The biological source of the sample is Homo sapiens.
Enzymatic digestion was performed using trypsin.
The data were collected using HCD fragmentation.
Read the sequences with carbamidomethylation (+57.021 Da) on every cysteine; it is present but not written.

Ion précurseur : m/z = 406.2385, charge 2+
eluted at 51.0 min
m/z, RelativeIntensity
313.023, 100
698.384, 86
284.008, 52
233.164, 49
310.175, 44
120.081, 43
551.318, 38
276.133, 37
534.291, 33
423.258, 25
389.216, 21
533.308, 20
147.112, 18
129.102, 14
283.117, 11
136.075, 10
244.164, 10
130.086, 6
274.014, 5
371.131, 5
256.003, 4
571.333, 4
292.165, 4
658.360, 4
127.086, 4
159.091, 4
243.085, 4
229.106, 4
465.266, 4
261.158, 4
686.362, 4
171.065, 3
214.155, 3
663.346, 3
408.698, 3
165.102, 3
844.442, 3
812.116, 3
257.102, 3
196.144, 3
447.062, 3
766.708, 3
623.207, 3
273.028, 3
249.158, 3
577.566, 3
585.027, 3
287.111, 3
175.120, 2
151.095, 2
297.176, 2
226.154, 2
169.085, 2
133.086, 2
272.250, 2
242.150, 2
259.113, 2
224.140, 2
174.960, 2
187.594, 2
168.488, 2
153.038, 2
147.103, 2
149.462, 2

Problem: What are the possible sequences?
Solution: IFQIYK
Conf.: 95%

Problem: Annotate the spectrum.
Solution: 120.08 imm(F), 129.10 y1-H2O+, 130.09 y1-NH3+, 136.08 imm(Y), 147.11 y1+, 214.16 internal QI-CO, 233.16 a2+, 242.15 internal QI, 261.16 b2+, 276.13 internal FQ, 292.17 y2-H2O+, 310.18 y2+, 389.22 b3+, 423.26 y3+, 533.31 y4-H2O+, 534.29 y4-NH3+, 551.32 y4+, 698.38 y5+